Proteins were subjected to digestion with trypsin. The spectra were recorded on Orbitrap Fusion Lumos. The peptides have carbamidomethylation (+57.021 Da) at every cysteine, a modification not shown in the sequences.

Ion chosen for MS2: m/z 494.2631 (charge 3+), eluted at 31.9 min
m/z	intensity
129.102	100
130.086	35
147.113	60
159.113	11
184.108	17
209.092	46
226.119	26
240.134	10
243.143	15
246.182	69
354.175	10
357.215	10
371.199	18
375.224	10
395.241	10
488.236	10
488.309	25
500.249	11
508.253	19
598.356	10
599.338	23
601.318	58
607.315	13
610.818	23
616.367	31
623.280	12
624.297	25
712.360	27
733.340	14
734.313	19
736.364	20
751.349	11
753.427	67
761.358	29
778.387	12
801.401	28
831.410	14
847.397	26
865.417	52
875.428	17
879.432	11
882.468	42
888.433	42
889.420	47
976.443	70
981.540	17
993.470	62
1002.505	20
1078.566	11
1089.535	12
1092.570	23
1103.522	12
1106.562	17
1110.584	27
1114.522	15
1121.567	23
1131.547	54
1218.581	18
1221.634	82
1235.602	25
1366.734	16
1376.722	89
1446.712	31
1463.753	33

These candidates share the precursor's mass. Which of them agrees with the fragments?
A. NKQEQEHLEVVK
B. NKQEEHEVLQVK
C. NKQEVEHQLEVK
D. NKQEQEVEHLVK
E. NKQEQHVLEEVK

C

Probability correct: 99%
Peak identities: 147.113 is y1 +K, 246.182 is y2 +V, 375.224 is y3 +E, 488.309 is y4 +L, 616.367 is y5 +Q, 753.427 is y6 +H, 882.468 is y7 +E, 981.540 is y8 +V, 1110.584 is y9 +E, 1366.734 is y11 +KQ, 243.143 is b2 +NK, 500.249 is b4 +QE, 865.417 is b7 +VEH, 993.470 is b8 +Q, 1106.562 is b9 +L, 1235.602 is b10 +E, 129.102 is y1-H2O, 130.086 is y1-NH3, 357.215 is y3-H2O, 598.356 is y5-H2O, 599.338 is y5-NH3, 1092.570 is y9-H2O, 610.818 is y10-H2O++, 226.119 is b2-NH3, 354.175 is b3-NH3, 976.443 is b8-NH3, 488.236 is b8-H2O++, 1089.535 is b9-NH3, 1218.581 is b10-NH3, 1078.566 is a9, 508.253 is int(EHQL)